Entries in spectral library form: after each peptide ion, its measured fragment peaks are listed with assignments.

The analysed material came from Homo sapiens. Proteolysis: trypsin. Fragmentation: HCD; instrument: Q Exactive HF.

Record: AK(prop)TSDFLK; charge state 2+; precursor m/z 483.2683
[70.066, 8]
[72.082, 6]
[84.082, 44] "imm(K-17)"
[86.097, 30] "imm(L/I)"
[110.072, 3]
[120.081, 14] "imm(F)"
[129.103, 23] "y1-18"
[130.087, 9] "y1-17"
[140.107, 100]
[143.118, 7]
[147.113, 20] "y1"
[157.135, 5]
[169.135, 3]
[175.119, 8]
[185.129, 5]
[211.146, 3]
[213.124, 12]
[217.138, 3]
[233.165, 3]
[239.140, 13] "b2-17"
[256.166, 23] "b2"
[260.197, 11] "y2"
[303.253, 6]
[304.115, 10] "int(TSD)"
[350.135, 5] "int(SDF)"
[357.214, 5] "b3"
[407.267, 8] "y3"
[423.188, 7]
[436.232, 6]
[438.749, 4] "y7-18(2+)"
[447.749, 10] "y7(2+)"
[451.183, 10] "int(TSDF)"
[456.294, 11]
[474.271, 4]
[522.289, 4] "y4"
[536.274, 4]
[564.273, 4]
[609.328, 13] "y5"
[692.361, 3] "y6-18"
[710.373, 62] "y6"
Reliability: probable

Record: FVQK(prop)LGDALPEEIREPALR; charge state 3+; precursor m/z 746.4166
[157.135, 14]
[175.119, 23] "y1"
[202.155, 10]
[219.150, 20] "a2"
[270.217, 16]
[296.161, 17]
[298.176, 15]
[303.252, 18]
[313.188, 10] "int(QK(prop))"
[375.205, 9] "b3"
[436.233, 10]
[456.293, 12] "y4"
[559.319, 12] "b4"
[605.335, 14] "y10(2+)"
[658.368, 17]
[697.394, 44] "y12(2+)"
[707.353, 14]
[754.907, 10] "y13(2+)"
[783.419, 100] "y14(2+)"
[796.508, 21]
[806.419, 10]
[839.963, 64] "y15(2+)"
[875.513, 24]
[876.529, 17]
[876.927, 9]
[877.502, 10]
[882.922, 10]
[910.554, 21]
[932.023, 35] "y16(2+)"
[966.479, 10]
[967.470, 12]
[968.975, 16]
[969.477, 26]
[987.548, 14]
[990.528, 9]
[991.539, 10]
[996.046, 17] "y17(2+)"
[996.551, 23] "y17(2+)+i"
[1094.676, 16]
[1387.781, 12]
Reliability: probable